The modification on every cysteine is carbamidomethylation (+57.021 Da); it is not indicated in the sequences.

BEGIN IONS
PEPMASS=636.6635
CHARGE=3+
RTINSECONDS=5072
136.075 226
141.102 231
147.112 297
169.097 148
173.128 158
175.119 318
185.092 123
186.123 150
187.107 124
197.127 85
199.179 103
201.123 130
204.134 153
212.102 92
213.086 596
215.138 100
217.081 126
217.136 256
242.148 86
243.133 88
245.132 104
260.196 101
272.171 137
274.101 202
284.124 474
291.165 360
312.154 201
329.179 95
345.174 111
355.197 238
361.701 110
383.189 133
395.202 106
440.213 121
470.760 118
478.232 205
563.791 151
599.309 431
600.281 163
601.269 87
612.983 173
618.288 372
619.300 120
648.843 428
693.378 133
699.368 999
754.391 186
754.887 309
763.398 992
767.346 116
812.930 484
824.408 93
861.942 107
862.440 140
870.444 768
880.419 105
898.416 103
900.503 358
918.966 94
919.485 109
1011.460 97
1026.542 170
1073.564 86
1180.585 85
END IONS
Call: APDVQTVAGEVMGPQRPR, 0.99
Chemical formula: C80H134N26O26S; Calculated mass: 1906.9683 Da; Explained intensity: 60%; Protein: WD repeat-containing protein 44 (Wdr44, Q6NVE8); Species: Mus musculus; Residues the ladder does not order: G9-E10, V11-R16
Marked peaks: a2+ at 141.102 | b2+ at 169.097 | TV-CO internal at 173.128 | y1+ at 175.119 | PD-CO internal at 185.092 | TV internal at 201.123 | PD internal at 213.086 | y2+ at 272.171 | b3+ at 284.124 | PDV internal at 312.154 | VQT internal at 329.179 | a4+ at 355.197 | b4+ at 383.189 | PDVQ internal at 440.213 | y8++ at 470.760 | y10++ at 563.791 | y11++ at 599.309 | y17+++ at 612.983 | y12++ at 648.843 | y6-NH3+ at 693.378 | y13++ at 699.368 | y14-H2O++ at 754.391 | y14-NH3++ at 754.887 | y14++ at 763.398 | y15++ at 812.930 | y16++ at 870.444 | y17++ at 918.966

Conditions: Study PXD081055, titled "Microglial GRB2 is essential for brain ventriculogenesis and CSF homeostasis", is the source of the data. The analysed material came from Mus musculus. The sample: material: whole brain; genotype: microglia-specific Grb2 knockout (Cx3cr1-Cre Grb2 fl/fl); health: hydrocephalus. Digestion enzyme: trypsin. The measurements used Q Exactive Plus as the mass spectrometer and HCD for fragmentation.